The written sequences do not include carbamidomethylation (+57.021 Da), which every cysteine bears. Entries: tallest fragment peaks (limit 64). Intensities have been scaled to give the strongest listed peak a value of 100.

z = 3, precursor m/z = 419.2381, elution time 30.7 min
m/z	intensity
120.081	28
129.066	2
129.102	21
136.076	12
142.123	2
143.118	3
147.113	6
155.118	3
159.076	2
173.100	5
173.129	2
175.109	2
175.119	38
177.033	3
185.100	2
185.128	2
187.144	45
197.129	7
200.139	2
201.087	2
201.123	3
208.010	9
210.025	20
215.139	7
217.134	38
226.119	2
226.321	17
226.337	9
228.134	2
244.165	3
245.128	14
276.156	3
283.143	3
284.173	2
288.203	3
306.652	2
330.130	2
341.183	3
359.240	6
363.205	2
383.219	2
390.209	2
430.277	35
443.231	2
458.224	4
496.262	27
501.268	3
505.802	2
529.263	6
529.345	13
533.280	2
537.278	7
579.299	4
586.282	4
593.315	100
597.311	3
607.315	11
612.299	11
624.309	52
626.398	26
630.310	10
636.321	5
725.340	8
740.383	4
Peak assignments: y1 175.12; b2 200.14; y2 288.20; b6-H2O++ 306.65; internal AEE 330.13; y3 359.24; y4 430.28; b4 458.22; a5 501.27; b5 529.26; y5 529.35; b6-H2O 612.30; y6 626.40; b6 630.31
Candidate: KAEEATPVAALR
Estimated confidence: 0.99
Modifications: none
Formula: C54H94N16O18
Monoisotopic mass: 1254.6932 Da
Precursor mass error: -0.6 ppm
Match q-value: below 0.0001

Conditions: Organism(s): Rattus norvegicus. Sample conditions: strain: Brown Norway; material: visual cortex; treatment: orchiectomy. Protease used: trypsin. The instrument in this experiment was Orbitrap Exploris 480.